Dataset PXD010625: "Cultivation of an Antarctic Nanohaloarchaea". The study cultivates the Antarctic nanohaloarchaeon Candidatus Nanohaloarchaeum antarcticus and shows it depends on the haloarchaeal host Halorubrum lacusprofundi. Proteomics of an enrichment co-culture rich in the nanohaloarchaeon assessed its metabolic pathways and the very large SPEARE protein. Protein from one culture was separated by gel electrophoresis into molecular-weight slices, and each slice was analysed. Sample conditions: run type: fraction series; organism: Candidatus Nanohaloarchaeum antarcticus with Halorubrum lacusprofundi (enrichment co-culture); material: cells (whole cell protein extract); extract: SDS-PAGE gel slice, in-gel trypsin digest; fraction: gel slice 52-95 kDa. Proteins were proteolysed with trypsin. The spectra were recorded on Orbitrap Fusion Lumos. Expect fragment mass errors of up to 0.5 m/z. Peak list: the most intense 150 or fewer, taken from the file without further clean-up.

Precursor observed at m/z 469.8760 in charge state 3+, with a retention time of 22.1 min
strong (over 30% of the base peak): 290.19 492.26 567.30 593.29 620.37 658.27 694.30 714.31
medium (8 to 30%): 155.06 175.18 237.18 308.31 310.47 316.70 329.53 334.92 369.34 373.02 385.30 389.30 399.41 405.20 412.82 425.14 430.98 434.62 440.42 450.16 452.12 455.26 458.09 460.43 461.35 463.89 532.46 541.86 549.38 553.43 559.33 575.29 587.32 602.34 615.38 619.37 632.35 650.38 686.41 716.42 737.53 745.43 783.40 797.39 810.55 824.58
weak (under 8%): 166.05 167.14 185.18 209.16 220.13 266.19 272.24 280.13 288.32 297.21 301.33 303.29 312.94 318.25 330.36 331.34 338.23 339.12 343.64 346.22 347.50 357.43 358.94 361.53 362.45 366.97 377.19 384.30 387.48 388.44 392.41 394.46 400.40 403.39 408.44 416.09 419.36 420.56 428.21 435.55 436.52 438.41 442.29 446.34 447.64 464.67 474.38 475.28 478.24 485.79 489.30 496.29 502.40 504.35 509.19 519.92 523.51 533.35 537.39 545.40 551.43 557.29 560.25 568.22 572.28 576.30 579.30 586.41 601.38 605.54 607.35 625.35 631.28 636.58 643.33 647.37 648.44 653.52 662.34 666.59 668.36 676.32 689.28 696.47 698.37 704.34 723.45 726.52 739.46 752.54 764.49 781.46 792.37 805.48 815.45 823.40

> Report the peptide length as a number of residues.
Length: 13 residues.

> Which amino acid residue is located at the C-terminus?
Arginine (R)

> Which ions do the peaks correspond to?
{"175.18": "y1 +R", "290.19": "y2 +D", "405.20": "y3 +D", "492.26": "y4 +S", "593.29": "y5 +T", "694.30": "y6 +T", "237.18": "b2 +VH", "308.31": "b3 +A", "567.30": "b6 +GSD", "714.31": "b7 +F", "815.45": "b8 +T", "575.29": "y5-H2O", "797.39": "b8-H2O", "399.41": "b8-H2O++", "568.22": "b6 isotope"}

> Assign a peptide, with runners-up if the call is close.
VHAGSDFTTSDDR [very strong]